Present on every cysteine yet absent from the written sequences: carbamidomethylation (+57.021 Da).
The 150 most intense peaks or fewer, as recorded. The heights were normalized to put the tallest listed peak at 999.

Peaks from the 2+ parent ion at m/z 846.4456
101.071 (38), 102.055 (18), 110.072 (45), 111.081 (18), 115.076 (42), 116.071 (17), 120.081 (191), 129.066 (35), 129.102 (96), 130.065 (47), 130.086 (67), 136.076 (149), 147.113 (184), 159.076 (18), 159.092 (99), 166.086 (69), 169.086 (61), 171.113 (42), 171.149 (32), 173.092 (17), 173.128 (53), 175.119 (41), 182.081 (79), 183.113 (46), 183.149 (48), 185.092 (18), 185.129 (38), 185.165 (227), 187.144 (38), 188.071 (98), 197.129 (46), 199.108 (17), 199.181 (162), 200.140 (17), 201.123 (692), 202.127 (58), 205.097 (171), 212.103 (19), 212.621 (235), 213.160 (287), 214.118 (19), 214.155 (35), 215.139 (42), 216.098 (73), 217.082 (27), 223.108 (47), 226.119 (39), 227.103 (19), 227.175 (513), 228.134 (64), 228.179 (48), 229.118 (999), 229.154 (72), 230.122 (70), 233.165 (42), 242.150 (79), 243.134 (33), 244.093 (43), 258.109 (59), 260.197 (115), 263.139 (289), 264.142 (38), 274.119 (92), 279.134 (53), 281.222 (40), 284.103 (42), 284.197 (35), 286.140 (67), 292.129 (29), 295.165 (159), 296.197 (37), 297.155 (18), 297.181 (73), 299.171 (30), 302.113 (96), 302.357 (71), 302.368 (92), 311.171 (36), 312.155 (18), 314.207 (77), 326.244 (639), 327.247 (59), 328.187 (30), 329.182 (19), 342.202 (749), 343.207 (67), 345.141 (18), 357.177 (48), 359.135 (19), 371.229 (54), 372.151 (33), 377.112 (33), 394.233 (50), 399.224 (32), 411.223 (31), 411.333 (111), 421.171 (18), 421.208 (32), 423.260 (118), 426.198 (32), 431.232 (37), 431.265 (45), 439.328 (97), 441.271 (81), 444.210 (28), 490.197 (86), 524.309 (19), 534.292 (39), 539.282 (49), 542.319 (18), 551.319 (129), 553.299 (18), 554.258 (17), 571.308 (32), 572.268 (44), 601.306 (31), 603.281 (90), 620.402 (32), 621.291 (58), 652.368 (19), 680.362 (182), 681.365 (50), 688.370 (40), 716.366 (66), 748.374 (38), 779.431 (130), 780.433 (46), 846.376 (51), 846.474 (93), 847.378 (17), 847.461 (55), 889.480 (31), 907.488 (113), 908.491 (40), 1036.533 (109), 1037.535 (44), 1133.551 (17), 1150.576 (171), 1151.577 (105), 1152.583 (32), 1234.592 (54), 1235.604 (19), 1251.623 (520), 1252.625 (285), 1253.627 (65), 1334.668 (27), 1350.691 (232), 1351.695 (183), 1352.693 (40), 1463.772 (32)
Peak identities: 229.118 b2 | 342.202 b3 | 201.123 a2 | 326.244 internal-IIV | 1251.623 y10 | 227.175 internal-II | 213.160 internal-IV | 1252.625 y10+i | 1350.691 y11 | 185.165 internal-IV-CO | 147.113 y1 | 1351.695 y11+i | 680.362 y5 | 1150.576 y9 | 199.181 internal-II-CO | 136.076 imm. Y | 779.431 y6 | 551.319 y4 | 423.260 y3 | 260.197 y2 | 907.488 y7 | 1036.533 y8 | 1151.577 y9+i | 129.102 y1-H2O | 441.271 b4 | 314.207 a3 | 216.098 internal-TN | 230.122 b2+i | 130.086 y1-NH3 | 343.207 b3+i | 1253.627 y10+2i | 228.134 internal-QV | 258.109 internal-EQ | 327.247 internal-IIV+i | 202.127 a2+i | 1234.592 y10-NH3 | 681.365 y5+i | 357.177 internal-EQV | 228.179 internal-II+i | 780.433 y6+i | 1037.535 y8+i | 244.093 internal-NE | 1352.693 y11+2i | 908.491 y7+i | 534.292 y4-NH3 | 101.071 imm. Q | 372.151 internal-NEQ | 1152.583 y9+2i | 1463.772 y12 | 889.480 y7-H2O | 292.129 internal-QY | 444.210 internal-VTNE | 524.309 b5-H2O | 1235.604 y10-NH3+i | 421.171 internal-EQY | 102.055 imm. E | 542.319 b5 | 345.141 internal-TNE | 200.140 internal-QV-CO | 1133.551 y9-NH3
Top candidate: DIIVTNEQVEQYLK (99%)
Precursor mass error: -0.7 ppm
Protein: Chaperone SurA (surA, Q5ZYR3)
Protein positions: 148-161
Protein's organism: Legionella pneumophila
Order not shown by the fragments: D1-I2

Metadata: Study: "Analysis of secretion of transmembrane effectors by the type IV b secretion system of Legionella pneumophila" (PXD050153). Species: Legionella pneumophila. The digestion used trypsin. Fragmentation: HCD; instrument: Q Exactive.